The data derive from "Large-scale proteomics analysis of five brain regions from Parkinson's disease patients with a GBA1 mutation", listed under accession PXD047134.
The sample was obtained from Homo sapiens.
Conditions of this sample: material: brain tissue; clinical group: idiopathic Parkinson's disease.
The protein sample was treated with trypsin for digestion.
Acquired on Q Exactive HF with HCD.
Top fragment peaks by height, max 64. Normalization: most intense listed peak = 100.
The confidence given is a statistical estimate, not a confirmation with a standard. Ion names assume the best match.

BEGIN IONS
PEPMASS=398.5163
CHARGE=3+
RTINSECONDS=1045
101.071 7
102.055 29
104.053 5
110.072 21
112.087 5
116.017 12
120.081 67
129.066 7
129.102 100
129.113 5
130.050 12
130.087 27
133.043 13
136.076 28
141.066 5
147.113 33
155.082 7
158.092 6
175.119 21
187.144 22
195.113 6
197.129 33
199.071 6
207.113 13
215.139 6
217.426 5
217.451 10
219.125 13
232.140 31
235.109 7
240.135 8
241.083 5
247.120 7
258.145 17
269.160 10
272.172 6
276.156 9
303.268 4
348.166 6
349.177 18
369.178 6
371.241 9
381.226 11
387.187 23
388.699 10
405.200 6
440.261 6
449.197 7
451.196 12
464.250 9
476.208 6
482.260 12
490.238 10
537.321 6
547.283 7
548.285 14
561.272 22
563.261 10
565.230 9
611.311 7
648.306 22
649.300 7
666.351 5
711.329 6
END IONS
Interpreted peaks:
147.113: y1
276.156: y2
405.200: y3
565.230: y4
476.208: y7(2+)
129.102: y1-H2O
130.087: y1-NH3
258.145: y2-H2O
387.187: y3-H2O
482.260: b4-H2O
611.311: b5-H2O
102.055: a1
215.139: a2
133.043: immonium C(cam)
First choice: ELKEEC(cam)EEK, probability 99%
PTMs: carbamidomethylation on C6
Calculated monoisotopic mass: 1192.5282 Da
Explained intensity: 33%
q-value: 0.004
From protein: Rho-associated protein kinase 2 (ROCK2, O75116)
Position in protein: 882-890
Species: Homo sapiens